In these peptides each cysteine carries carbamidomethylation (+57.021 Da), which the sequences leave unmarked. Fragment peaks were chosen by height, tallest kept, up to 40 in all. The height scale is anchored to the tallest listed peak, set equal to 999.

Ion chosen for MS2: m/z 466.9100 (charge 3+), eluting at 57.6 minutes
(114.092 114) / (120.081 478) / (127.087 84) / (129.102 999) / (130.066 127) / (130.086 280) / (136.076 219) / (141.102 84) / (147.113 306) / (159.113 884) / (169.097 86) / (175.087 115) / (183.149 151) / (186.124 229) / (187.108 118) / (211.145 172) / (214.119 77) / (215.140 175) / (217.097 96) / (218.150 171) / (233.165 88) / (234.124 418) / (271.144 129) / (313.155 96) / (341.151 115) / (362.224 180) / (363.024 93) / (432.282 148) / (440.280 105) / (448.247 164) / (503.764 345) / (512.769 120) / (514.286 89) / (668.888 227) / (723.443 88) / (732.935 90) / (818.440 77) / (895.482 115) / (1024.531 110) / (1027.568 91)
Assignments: y1-H2O at 129.102; imm(F) at 120.081; a2 at 234.124; y9-H2O 2+ at 503.764; y1 at 147.113; y1-NH3 at 130.086; imm(Y) at 136.076; y6 2+ at 362.224; internal TI at 215.140; y2 at 218.150; y8 2+ at 448.247; y4 at 432.282; y9 2+ at 512.769; y8 at 895.482; y9 at 1024.531; y6 at 723.443
Top candidate: NFIEGDYKTIAK, probable, 90%
Mods: none | Elemental formula: C64H99N15O20 | Error: -7.8 ppm | Taxon: Homo sapiens | Neutral mass: 1397.708 Da

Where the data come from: The sample was prepared from Homo sapiens. Digested with trypsin. The fragmentation method was HCD.